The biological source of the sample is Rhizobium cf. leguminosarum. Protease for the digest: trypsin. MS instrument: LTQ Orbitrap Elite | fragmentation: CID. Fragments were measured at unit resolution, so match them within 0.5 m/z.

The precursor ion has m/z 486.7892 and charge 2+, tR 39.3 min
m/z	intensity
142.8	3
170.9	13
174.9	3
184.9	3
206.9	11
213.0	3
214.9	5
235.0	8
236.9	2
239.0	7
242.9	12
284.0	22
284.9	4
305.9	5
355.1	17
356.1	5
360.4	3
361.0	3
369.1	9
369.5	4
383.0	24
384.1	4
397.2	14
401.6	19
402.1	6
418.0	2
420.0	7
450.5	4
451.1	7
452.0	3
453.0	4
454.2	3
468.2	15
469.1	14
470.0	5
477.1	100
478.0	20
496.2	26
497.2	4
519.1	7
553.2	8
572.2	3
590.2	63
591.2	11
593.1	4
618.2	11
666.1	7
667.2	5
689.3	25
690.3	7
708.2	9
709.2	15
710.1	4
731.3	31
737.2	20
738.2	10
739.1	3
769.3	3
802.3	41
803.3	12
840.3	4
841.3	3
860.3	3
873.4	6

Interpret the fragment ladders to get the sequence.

Given a precursor m/z of 486.7892 and a charge of 2+, the neutral mass equals 971.564 Da.

Start at 19.018 (water plus a proton) and follow the y series from the C-terminus:
y ion 420.0: +401.0 = a gap, not read here
y ion 477.1: +57.1 = G
y ion 590.2: +113.1 = L/I
y ion 689.3: +99.1 = V
y ion 802.3: +113.0 = L/I
y ion 873.4: +71.1 = A
Gap between the last y ion and the whole peptide (MH+): 99.2 = V

b ions in order from the N-terminus, measured from a proton (1.007):
b2 170.9: +169.9 = a gap that fits A + V, or G + L/I (order open)
b3 284.0: +113.1 = L/I
b4 383.0: +99.0 = V
b5 496.2: +113.2 = L/I
b6 553.2: +57.0 = G
b8 769.3: +216.1 = a gap that fits D + T, or E + S (order open)
From the last b ion up to MH+ less water: 185.3 = a gap that fits A + N, or G + K/Q (order open)

So far the sequence reads VALVLG(216.1 Da)(185.3 Da), with masses in place of the unread parts. Leu and Ile weigh the same, so both are written L.

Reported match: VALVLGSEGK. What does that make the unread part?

Gap 216.1 -> SE (216.075)
Gap 185.3 -> GK (185.116)
Peptide mass: 971.565 Da (calculated).

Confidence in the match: almost certain
Fragment assignments: b2 at 170.9; y5(2+) at 239.0; b3 at 284.0; a4 at 355.1; b4 at 383.0; b4 13C at 384.1; y8(2+) at 401.6; y4-H2O at 402.1; y4 at 420.0; y5 at 477.1; y5 13C at 478.0; b5 at 496.2; b5 13C at 497.2; b6 at 553.2; y6-H2O at 572.2; y6 at 590.2; y6 13C at 591.2; y7 at 689.3; y7 13C at 690.3; b8 at 769.3; y8 at 802.3; y8 13C at 803.3; y9 at 873.4